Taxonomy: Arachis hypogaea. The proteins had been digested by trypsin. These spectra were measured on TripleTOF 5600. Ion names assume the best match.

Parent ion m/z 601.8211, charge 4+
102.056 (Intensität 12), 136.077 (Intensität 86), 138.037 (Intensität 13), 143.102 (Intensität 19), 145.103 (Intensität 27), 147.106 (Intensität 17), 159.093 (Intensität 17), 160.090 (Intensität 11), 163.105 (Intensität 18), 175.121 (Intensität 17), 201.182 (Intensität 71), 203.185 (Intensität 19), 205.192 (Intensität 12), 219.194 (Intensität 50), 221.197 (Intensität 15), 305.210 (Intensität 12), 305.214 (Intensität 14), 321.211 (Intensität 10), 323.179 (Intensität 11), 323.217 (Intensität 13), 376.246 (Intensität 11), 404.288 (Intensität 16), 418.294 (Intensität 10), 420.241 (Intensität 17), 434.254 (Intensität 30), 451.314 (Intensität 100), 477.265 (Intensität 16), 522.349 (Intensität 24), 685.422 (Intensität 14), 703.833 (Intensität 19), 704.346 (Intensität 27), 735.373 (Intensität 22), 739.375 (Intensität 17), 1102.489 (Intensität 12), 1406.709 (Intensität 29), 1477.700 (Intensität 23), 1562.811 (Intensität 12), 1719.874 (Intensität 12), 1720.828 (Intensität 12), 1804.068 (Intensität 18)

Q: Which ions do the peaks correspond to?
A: y1 +K[+304.2054] = 451.314 | y2 +A = 522.349 | y3 +Y = 685.422 | b1 +[+304.2054]-E = 434.254 | b3 +WD = 735.373 | b9 = 1406.709 | b9++ = 703.833 | b10 +A = 1477.700 | b10++ = 739.375 | b12 +IE = 1719.874 | imm E = 102.056 | imm Y = 136.077 | imm W = 159.093 | cleaved tag = 305.214

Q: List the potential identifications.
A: [+304.2054]-EWDITGREDAIEYAK[+304.2054] [very high]

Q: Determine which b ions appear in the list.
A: b1, b3, b9, b10 and b12.

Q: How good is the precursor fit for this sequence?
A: Calculated m/z 601.8206 implies an error of +0.9 ppm.